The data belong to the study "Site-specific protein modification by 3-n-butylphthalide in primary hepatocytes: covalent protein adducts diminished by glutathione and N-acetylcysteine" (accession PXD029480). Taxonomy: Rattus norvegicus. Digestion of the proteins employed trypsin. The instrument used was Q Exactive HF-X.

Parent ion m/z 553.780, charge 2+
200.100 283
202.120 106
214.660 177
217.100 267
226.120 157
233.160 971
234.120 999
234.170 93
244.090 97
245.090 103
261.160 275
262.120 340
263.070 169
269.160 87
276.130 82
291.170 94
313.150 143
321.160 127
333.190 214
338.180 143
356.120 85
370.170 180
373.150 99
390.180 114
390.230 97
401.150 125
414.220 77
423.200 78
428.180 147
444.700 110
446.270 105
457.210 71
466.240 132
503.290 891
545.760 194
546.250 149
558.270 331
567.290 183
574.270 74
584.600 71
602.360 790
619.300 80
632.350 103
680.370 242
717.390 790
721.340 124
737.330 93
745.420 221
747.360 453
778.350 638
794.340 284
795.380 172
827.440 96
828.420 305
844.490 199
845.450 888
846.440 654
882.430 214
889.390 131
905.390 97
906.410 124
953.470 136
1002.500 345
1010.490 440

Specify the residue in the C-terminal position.
R = arginine.

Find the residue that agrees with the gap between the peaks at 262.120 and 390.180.
The interval measures 128.060 and matches glutamine (Q), residue mass 128.059.

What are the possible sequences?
{"NFQDVGLSAR": 0.90}

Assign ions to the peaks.
a2: 234.120
y5: 503.290
y8: 845.450
y7: 717.390
y6: 602.360
b2: 262.120
y8-17: 828.420
y3: 333.190
b3: 390.180
y4: 446.270
b2-17: 245.090
b3-17: 373.150
y8-18: 827.440
y8-18^2: 414.220

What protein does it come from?
Amino acid transporter heavy chain SLC3A2 (Slc3a2, Q794F9), residues 462 to 471.

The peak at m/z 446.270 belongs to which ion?
mz=446.270; ion=y4; description=the last 4 residues (LSAR), charge 1+

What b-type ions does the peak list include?
b2 and b3.